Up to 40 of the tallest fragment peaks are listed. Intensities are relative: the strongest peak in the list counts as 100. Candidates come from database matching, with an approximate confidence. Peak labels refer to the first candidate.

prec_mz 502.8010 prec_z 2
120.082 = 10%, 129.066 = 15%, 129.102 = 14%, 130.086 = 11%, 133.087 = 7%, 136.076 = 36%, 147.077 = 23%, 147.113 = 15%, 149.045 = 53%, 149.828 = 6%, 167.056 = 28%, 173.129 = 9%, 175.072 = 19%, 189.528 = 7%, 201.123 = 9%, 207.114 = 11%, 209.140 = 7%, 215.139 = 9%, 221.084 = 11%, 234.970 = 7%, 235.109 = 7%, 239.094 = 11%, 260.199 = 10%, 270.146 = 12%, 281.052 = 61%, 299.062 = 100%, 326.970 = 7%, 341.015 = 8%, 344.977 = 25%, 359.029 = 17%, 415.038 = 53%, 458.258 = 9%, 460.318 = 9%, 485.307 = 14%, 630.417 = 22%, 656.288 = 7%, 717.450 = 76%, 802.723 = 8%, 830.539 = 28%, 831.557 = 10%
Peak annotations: {"717.450": "y(7)", "830.539": "y(8)", "147.077": "a(2)", "630.417": "y(6)", "175.072": "b(2)", "147.113": "y(1)", "129.102": "y(1)-H2O", "270.146": "b(3)-H2O", "130.086": "y(1)-NH3", "260.199": "y(2)", "460.318": "y(4)"}
Possible sequences:
  SSLSGLTVLK: firm
PTMs: none | Molecular formula: C44H81N11O15 | Monoisotopic mass: 1003.5914 Da | Mass error: -3.9 ppm | Backbone bonds with an ion: 6 of 9 | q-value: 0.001 | Neutral mass: 1003.587 Da

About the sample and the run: The study covers Lathyrus oleraceus and Aspergillus oryzae RIB40. Sample conditions: material: aqueous extract of colonized pea; time: 7 days; medium: whole yellow pea (solid-state fermentation). Protein cleavage by trypsin. Note that the instrument was Orbitrap Exploris 480.